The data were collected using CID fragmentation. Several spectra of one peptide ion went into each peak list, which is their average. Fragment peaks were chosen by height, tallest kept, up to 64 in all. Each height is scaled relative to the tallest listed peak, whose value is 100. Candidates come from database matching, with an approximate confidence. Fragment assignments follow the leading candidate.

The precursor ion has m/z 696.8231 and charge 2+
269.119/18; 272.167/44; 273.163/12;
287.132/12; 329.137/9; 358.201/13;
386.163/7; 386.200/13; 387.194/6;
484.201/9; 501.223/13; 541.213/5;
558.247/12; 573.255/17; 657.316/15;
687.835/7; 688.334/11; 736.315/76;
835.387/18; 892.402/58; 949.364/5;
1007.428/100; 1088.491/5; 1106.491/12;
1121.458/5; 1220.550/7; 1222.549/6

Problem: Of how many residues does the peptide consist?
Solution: 13 residues long.

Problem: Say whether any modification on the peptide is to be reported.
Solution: No, nothing to report.

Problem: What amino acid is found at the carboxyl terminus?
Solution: Arginine [R].

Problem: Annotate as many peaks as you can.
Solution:
y2 +PR	272.167
y3 +D	387.194
y5 +DA	573.255
y6 +Y	736.315
y7 +V	835.387
y8 +G	892.402
y9 +D	1007.428
y10 +V	1106.491
y11 +N	1220.550
b3 +ATN	287.132
b4 +V	386.200
b5 +D	501.223
b6 +G	558.247
b7 +V	657.316
b11	1121.458
y10-H2O	1088.491
b3-H2O	269.119
b5-NH3	484.201
b6-NH3	541.213
a4	358.201
NVD internal	329.137
NVDG internal	386.163

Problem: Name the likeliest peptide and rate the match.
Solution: ATNVDGVYDADPR [very high, 99%]